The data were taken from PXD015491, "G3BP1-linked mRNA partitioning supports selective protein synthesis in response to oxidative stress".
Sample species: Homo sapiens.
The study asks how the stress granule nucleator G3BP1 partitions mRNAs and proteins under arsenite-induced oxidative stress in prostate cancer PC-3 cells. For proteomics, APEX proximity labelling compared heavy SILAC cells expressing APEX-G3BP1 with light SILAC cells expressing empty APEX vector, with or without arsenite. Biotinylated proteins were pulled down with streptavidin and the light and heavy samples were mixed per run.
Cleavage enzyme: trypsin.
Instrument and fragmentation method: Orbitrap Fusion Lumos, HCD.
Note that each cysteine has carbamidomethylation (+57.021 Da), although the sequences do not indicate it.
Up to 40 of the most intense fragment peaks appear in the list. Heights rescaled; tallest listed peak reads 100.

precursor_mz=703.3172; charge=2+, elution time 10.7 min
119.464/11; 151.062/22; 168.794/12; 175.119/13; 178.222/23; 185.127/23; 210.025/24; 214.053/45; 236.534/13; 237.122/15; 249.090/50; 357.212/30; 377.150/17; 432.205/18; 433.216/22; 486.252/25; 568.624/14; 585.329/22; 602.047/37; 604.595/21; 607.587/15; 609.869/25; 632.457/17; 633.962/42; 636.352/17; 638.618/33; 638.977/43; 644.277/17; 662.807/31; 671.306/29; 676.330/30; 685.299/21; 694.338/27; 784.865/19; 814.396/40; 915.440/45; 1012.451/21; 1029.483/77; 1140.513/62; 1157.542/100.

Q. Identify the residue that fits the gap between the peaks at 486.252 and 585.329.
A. It works out to 99.077, which fits valine (V) (residue mass 99.068).

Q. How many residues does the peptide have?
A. Peptide length = 12 residues.

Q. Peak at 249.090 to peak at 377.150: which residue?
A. The gap amounts to 128.060; the matching residue is glutamine (Q) at residue mass 128.059.

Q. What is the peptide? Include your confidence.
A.
  TM(+15.99)QNTNDVETAR(+10.01), 0.99

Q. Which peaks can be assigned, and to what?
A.
| m/z | ion |
|---|---|
| 185.127 | y1 |
| 249.090 | b2 |
| 357.212 | y3 |
| 377.150 | b3 |
| 486.252 | y4 |
| 585.329 | y5 |
| 644.277 | y11-NH3 2+ |
| 814.396 | y7 |
| 915.440 | y8 |
| 1012.451 | y9-NH3 |
| 1029.483 | y9 |
| 1140.513 | y10-NH3 |
| 1157.542 | y10 |

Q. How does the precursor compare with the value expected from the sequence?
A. The theoretical m/z is 703.3162, which gives an error of +1.4 ppm.